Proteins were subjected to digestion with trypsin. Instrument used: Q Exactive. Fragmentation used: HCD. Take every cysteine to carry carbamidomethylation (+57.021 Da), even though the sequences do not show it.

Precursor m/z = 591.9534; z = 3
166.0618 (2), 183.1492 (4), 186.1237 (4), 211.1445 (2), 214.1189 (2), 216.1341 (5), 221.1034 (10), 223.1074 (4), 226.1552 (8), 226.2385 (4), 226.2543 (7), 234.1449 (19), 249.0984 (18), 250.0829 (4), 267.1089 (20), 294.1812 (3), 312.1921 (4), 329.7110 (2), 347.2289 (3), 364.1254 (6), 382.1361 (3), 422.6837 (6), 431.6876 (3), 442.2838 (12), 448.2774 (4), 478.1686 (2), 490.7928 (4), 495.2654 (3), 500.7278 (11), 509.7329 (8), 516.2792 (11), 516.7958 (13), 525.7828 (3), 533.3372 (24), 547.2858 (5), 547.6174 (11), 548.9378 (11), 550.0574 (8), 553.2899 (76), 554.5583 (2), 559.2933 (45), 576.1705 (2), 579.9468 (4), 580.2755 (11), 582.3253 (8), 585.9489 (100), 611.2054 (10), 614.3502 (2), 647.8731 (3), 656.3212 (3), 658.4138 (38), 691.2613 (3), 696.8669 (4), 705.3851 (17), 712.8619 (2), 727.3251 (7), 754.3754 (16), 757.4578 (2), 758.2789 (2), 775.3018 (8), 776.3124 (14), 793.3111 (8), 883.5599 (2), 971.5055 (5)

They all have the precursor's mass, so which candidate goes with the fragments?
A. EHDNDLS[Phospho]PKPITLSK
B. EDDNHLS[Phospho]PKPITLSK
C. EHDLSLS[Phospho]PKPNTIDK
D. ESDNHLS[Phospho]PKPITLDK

A, namely EHDNDLS[Phospho]PKPITLSK. Matched b and y fragment ions: 14 for A, 10 for B, 4 for C and 0 for D.

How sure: 0.99
Annotated peaks: {"int(PI-CO)": 183.1492, "int(PI)": 211.1445, "y2-H2O": 216.1341, "int(PK)": 226.1552, "y2": 234.1449, "b2-H2O": 249.0984, "b2": 267.1089, "int(PIT-H2O)": 294.1812, "int(PIT)": 312.1921, "y6²⁺": 329.7110, "y3": 347.2289, "b3-H2O": 364.1254, "b3": 382.1361, "y8²⁺": 442.2838, "y4": 448.2774, "b4-H2O": 478.1686, "b9-H3PO4²⁺": 509.7329, "y9²⁺": 525.7828, "y10-H3PO4²⁺": 533.3372, "y14³⁺": 548.9378, "parent-H3PO4³⁺": 559.2933, "y10²⁺": 582.3253, "parent-H2O³⁺": 585.9489, "b5": 611.2054, "y12-H3PO4²⁺": 647.8731, "y6": 658.4138, "y12²⁺": 696.8669, "y13-H3PO4²⁺": 705.3851, "y13²⁺": 754.3754, "b7-H3PO4": 793.3111, "y8": 883.5599}